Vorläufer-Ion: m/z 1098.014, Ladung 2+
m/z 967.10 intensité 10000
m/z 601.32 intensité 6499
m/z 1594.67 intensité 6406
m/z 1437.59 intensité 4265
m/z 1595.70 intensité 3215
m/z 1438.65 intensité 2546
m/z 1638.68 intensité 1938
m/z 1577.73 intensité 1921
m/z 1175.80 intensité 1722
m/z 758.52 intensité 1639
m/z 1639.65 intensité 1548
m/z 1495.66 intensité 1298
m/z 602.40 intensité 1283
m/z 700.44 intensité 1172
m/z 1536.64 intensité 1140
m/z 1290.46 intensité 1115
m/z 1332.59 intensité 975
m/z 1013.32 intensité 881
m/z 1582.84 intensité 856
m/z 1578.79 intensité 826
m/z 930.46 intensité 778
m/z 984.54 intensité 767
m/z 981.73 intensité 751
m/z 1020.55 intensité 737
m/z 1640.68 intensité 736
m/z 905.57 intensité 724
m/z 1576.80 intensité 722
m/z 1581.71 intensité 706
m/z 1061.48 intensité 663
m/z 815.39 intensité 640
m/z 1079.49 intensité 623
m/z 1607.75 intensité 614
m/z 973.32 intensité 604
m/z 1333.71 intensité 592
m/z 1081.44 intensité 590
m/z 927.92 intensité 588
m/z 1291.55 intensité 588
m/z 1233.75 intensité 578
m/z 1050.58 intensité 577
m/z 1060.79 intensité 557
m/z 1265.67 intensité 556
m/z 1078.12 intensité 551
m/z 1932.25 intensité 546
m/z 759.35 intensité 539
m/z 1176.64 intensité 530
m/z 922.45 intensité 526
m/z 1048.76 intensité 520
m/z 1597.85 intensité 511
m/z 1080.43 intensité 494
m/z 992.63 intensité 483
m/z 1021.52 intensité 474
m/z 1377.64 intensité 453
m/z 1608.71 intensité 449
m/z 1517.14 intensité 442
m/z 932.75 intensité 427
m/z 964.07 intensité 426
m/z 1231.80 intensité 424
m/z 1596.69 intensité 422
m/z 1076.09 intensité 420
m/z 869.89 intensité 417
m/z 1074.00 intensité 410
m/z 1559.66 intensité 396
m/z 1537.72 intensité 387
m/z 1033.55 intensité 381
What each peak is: y5 601.32; y5 13C 602.40; y6 700.44; b7 758.52; b7 13C 759.35; y7 815.39; b8 905.57; y8 930.46; y17++ 967.10; b9 1020.55; b9 13C 1021.52; y9 1061.48; b11 1265.67; y11 1290.46; y11 13C 1291.55; y12 1437.59; y12 13C 1438.65; b13 1495.66; y13 1536.64; y13 13C 1537.72; b14-H2O 1576.80; b14-NH3 1577.73; b14-NH3 13C 1578.79; b14 1594.67; b14 13C 1595.70; y14 1607.75; y14 13C 1608.71
Top candidate: VYPLDAVFDNMDDVPEDIK
Confidence in the match: secure
PTMs: none
Matched intensity: 68%
Backbone bonds with an ion: 11 of 18
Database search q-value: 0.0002
Protein match: enoyl-[acyl-carrier-protein] reductase (NADH) (KP509_06G038100, A0A8T2ULW4)
Location: 165-183
Precursor neutral mass: 2194.013 Da

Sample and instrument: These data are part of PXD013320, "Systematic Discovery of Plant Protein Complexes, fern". The specimen is from Ceratopteris richardii. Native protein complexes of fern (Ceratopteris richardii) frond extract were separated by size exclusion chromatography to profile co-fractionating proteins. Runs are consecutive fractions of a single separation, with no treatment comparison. Sample conditions: run type: fraction series; material: frond extract; extract: native extract, size exclusion chromatography. Protein digestion was performed with trypsin. Spectra were acquired on Orbitrap Fusion. The fragment scans are low resolution (about ±0.5 m/z).